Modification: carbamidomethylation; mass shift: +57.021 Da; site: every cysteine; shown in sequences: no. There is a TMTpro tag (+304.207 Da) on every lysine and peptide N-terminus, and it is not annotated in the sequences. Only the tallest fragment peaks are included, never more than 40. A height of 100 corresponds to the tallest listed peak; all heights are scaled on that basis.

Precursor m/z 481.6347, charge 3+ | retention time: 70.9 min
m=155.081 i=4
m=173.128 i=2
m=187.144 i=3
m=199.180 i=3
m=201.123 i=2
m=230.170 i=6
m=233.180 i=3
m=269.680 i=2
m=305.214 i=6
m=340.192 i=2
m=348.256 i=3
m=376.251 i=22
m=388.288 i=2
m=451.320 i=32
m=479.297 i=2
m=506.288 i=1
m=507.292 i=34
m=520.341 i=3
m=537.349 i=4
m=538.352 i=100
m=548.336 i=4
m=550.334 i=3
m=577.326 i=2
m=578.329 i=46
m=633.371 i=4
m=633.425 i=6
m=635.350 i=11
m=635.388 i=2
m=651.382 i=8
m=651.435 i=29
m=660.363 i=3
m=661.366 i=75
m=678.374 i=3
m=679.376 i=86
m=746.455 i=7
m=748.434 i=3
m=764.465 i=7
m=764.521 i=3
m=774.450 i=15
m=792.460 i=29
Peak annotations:
  451.320 y1
  538.352 y2
  269.680 y2²⁺
  651.435 y3
  764.521 y4
  376.251 b1
  507.292 b2
  578.329 b3
  679.376 b4
  792.460 b5
  520.341 y2-H2O
  633.425 y3-H2O
  661.366 b4-H2O
  774.450 b5-H2O
  348.256 a1
  479.297 a2
  550.334 a3
  651.382 a4
  764.465 a5
  173.128 internal LS-CO
  201.123 internal LS
  305.214 intact tag
Sequence: AMATLLSK - very strong
PTMs: only the fixed ones | Chemical formula: C52[13C]14H117N11[15N]4O17S | Intensity explained: 88%

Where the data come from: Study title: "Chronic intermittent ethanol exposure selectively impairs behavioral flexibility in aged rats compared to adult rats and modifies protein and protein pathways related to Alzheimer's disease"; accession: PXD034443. Sampled organism(s): Rattus norvegicus. Sample conditions: material: hippocampus; time: young adult (8 weeks old at start); tmt mix: ethanol gavage and water gavage rats; fraction: 22. Proteolytic enzyme: trypsin. The instrument was Q Exactive HF.